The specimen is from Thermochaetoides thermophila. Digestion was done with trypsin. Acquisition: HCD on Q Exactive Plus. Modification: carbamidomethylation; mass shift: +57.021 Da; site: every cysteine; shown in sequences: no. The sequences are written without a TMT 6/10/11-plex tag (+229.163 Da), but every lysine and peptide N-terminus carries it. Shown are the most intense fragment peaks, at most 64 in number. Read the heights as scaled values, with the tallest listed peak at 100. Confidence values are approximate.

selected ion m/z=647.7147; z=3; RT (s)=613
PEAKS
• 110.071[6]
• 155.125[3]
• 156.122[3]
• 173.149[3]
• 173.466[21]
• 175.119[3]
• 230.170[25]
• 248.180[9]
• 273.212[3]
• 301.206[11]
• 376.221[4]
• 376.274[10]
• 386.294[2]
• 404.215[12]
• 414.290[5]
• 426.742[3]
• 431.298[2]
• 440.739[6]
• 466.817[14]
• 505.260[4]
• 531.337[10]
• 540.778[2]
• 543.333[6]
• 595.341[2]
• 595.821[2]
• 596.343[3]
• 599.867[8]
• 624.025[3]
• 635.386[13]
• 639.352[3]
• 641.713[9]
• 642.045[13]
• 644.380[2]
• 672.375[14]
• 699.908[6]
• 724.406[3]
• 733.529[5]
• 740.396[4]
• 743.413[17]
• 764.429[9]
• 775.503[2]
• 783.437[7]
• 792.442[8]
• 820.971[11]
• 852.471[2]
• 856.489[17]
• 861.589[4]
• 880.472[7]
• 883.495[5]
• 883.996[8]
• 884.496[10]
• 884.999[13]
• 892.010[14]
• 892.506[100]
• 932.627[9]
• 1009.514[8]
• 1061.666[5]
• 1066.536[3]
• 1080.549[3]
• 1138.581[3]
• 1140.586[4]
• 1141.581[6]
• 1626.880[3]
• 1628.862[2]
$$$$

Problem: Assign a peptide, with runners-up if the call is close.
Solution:
1. AIEEAHEAQKK: almost certain

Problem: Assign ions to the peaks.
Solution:
  110.071 imm(H)
  230.170 cleaved tag
  273.212 a1
  301.206 b1
  376.274 y1
  386.294 a2
  414.290 b2
  431.298 y3^2
  440.739 b6^2
  466.817 y4^2
  505.260 b7^2
  531.337 y5^2
  540.778 b8^2
  543.333 b3
  599.867 y6^2
  635.386 y7^2
  641.713 parent-18^3
  642.045 parent-17^3
  644.380 a4
  672.375 b4
  699.908 y8^2
  733.529 y2
  743.413 b5
  764.429 y9^2
  783.437 b10^2
  820.971 y10^2
  852.471 a6
  861.589 y3
  880.472 b6
  932.627 y4
  1009.514 b7
  1061.666 y5
  1080.549 b8

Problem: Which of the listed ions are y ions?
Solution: y1, y2, y3, y4, y5, y6, y7, y8, y9 and y10.

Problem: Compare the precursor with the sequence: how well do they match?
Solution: Theoretical m/z = 647.7173, thus error = -4.0 ppm.

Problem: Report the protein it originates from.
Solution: aldehyde dehydrogenase (NAD(+)) (CTHT_0012800, G0S195, Chaetomium thermophilum), residues 111 to 121.

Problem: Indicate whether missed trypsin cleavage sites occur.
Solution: Count: 1. Location: after K10.